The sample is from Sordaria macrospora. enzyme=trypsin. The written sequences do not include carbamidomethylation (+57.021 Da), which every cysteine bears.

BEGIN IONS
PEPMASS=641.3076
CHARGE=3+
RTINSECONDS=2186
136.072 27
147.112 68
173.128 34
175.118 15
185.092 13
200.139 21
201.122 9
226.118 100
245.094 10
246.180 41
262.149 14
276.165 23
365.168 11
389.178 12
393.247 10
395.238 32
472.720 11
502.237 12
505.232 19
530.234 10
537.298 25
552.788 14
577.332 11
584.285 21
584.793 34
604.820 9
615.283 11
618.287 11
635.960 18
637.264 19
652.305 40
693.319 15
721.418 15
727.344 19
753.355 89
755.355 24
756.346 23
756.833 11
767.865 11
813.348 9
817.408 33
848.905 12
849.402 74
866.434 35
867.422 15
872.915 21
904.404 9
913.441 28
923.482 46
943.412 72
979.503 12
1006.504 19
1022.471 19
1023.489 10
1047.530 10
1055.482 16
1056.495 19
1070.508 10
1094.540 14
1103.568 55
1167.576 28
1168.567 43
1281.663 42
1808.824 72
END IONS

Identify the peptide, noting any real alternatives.
1. PQYTQHPM[Oxidation]SDAIGSFVK (99%)

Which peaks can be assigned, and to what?
226.118 -> b2, 147.112 -> y1, 1103.568 -> y11-CH4SO, 923.482 -> y9, 246.180 -> y2, 1167.576 -> y11, 537.298 -> y5, 755.355 -> b6, 756.346 -> b14-H2O 2+, 584.285 -> y11 2+, 1022.471 -> b9-CH4SO, 693.319 -> b12 2+, 721.418 -> y7, 389.178 -> b3, 848.905 -> y15 2+, 756.833 -> b14-NH3 2+, 618.287 -> b5, 393.247 -> y3, 1070.508 -> y10, 530.234 -> int YTQH, 904.404 -> y16-NH3 2+

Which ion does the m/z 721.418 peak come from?
m/z 721.418 is y7: the last 7 residues (AIGSFVK), charge 1+.

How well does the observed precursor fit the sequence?
The deviation from the calculated m/z of 641.3086 is -1.6 ppm.